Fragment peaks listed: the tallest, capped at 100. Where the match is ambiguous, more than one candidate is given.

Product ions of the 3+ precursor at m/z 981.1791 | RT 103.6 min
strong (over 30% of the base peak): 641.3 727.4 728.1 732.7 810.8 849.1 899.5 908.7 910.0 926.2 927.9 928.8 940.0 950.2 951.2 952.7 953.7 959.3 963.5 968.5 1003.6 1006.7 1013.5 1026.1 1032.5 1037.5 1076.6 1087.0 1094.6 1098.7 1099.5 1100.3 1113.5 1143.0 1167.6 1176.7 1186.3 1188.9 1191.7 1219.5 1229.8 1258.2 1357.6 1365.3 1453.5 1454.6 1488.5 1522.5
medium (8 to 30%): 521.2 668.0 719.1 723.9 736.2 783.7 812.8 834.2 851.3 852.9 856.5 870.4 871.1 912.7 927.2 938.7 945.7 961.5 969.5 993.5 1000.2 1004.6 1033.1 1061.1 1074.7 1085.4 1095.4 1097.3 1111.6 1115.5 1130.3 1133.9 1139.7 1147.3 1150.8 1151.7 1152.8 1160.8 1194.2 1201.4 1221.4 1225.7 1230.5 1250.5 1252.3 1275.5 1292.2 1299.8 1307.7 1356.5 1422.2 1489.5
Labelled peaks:
m/z 1453.5: y(13)
m/z 1454.6: y(13) 13C
m/z 1258.2: y(24)²⁺
m/z 1188.9: b(23)²⁺
m/z 968.5: b(9)
m/z 1094.6: y(21)²⁺
m/z 1219.5: b(12)
m/z 641.3: b(6)
m/z 851.3: b(8)-H2O
m/z 812.8: y(15)²⁺
m/z 1356.5: y(12)
m/z 1150.8: y(22)²⁺
m/z 1307.7: y(25)²⁺
m/z 969.5: b(9) 13C
m/z 783.7: y(14)²⁺
Top hit: TIIVDVLDVPGPVGIPFLSDNLTNDSCK - 0.80 / other - 0.20

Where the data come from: Digest: trypsin. Tandem mass spectra were obtained by CID. Fragment m/z values are accurate only to about 0.5.